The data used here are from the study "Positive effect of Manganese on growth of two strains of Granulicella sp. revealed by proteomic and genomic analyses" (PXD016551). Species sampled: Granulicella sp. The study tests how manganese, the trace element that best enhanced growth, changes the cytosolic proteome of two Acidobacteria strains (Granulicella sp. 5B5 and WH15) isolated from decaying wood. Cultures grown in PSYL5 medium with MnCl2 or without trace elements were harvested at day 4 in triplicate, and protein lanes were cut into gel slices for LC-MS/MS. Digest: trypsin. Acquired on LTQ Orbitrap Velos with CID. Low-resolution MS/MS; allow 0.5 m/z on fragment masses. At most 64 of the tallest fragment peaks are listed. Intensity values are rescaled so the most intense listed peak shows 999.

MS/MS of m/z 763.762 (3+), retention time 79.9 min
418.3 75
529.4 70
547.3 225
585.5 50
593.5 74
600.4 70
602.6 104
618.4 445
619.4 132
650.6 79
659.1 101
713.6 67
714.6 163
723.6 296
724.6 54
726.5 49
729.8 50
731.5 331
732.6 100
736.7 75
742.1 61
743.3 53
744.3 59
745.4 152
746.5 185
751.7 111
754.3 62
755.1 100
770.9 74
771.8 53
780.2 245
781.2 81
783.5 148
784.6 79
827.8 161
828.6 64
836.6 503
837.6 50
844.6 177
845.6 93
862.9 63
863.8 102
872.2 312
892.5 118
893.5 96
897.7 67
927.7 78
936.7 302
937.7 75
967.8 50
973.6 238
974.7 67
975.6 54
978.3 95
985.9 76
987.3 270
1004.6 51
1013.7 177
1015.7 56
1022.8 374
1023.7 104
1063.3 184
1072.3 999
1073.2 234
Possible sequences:
#1 LELTNKQTAGFLELLAETAVK (confidence 99%)
Modified residues: none | Elemental formula: C103H173N25O33 | Monoisotopic mass: 2288.2628 Da | Explained intensity: 64% | Backbone bonds with an ion: 11 of 20 | From protein: Viral histone-like protein (HDF16_003029, A0A7W7ZE98) | Position in protein: 18-38
Marked peaks:
418.3 75 y4
529.4 70 ?
547.3 225 y5
585.5 50 ?
593.5 74 ?
600.4 70 y6-H2O
602.6 104 b11²⁺
618.4 445 y6
619.4 132 y6 M+1
650.6 79 ?
659.1 101 b12²⁺
713.6 67 y7-H2O
714.6 163 ?
723.6 296 b13²⁺
724.6 54 ?
726.5 49 ?
729.8 50 ?
731.5 331 y7
732.6 100 y7 M+1
736.7 75 ?
742.1 61 ?
743.3 53 ?
744.3 59 ?
745.4 152 ?
746.5 185 ?
751.7 111 ?
754.3 62 ?
755.1 100 ?
770.9 74 ?
771.8 53 ?
780.2 245 b14²⁺
781.2 81 ?
783.5 148 ?
784.6 79 ?
827.8 161 ?
828.6 64 ?
836.6 503 b15²⁺
837.6 50 ?
844.6 177 y8
845.6 93 y8 M+1
862.9 63 ?
863.8 102 ?
872.2 312 b16²⁺
892.5 118 ?
893.5 96 ?
897.7 67 ?
927.7 78 ?
936.7 302 b17²⁺
937.7 75 ?
967.8 50 y18²⁺
973.6 238 y9
974.7 67 y9 M+1
975.6 54 ?
978.3 95 b18-H2O²⁺
985.9 76 ?
987.3 270 b18²⁺
1004.6 51 ?
1013.7 177 b19-H2O²⁺
1015.7 56 ?
1022.8 374 b19²⁺
1023.7 104 ?
1063.3 184 b20-H2O²⁺
1072.3 999 b20²⁺
1073.2 234 ?